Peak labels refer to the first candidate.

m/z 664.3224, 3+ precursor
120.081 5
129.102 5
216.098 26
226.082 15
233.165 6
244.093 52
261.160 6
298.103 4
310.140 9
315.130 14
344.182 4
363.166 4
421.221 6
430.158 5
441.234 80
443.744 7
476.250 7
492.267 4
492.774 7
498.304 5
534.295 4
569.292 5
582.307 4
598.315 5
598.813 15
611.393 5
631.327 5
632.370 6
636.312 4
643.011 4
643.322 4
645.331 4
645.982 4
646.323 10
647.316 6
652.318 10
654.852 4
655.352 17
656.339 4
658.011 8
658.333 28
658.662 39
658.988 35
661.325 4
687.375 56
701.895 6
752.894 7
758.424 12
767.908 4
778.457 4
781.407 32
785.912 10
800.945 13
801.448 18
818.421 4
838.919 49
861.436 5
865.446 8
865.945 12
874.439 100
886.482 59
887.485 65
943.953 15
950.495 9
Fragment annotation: {"950.50": "y9", "582.31": "y11 2+", "687.38": "y13 2+", "752.89": "y14 2+", "781.41": "y15 2+", "838.92": "y16 2+", "874.44": "y17 2+", "244.09": "b2", "315.13": "b3", "430.16": "b4", "129.10": "y1-H2O", "534.30": "y4-NH3", "226.08": "b2-H2O", "298.10": "b3-NH3", "216.10": "a2", "120.08": "imm(F)"}
Possible peptides:
* NEADGMPINVGDGGLFEKK | high, 90%
Mods: none; Chemical formula: C85H135N23O30S; Calculated mass: 1989.9466 Da; Error: -0.6 ppm; Explained intensity: 39%; Measured neutral mass: 1989.945 Da

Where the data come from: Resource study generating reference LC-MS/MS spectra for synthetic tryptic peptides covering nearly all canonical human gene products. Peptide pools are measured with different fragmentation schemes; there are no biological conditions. Conditions of this sample: run type: standard. Fragmentation type: HCD. Sample: chemically synthesised peptides.